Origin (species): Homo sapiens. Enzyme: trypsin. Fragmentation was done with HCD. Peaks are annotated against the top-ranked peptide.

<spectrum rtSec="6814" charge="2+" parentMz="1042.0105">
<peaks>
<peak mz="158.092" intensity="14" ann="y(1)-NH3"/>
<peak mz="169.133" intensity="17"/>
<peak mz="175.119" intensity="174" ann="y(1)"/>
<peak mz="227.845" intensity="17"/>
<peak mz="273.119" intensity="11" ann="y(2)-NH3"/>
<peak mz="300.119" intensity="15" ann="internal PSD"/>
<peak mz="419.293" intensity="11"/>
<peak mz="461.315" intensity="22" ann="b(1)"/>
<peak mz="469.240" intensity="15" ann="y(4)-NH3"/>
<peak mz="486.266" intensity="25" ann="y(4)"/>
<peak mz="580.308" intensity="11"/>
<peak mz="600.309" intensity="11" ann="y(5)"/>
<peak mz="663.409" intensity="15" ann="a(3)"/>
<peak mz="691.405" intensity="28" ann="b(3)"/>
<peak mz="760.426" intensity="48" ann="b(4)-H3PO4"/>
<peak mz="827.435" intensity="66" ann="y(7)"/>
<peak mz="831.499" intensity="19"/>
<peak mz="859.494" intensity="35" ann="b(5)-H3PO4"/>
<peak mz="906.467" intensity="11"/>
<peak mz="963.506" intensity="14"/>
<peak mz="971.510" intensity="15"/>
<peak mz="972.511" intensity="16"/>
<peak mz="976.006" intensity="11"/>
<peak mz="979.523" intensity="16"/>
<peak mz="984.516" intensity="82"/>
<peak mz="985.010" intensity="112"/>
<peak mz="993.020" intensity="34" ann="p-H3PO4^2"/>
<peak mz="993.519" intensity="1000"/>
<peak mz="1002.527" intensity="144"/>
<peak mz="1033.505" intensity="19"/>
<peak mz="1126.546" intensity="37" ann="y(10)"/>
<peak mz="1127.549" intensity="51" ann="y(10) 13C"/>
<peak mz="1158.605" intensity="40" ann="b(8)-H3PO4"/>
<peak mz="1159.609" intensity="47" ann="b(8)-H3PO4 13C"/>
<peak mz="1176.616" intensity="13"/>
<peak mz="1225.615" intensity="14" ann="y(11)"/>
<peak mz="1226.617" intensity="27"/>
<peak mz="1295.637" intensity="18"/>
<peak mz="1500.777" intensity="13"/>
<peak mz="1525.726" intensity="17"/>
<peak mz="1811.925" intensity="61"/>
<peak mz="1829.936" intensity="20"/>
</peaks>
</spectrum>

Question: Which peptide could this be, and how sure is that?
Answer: [+304.2071]-RTES[+79.9663]VPSDINNPVDR (prob. 95%)

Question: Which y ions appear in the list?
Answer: y1, y4, y5, y7, y10 and y11.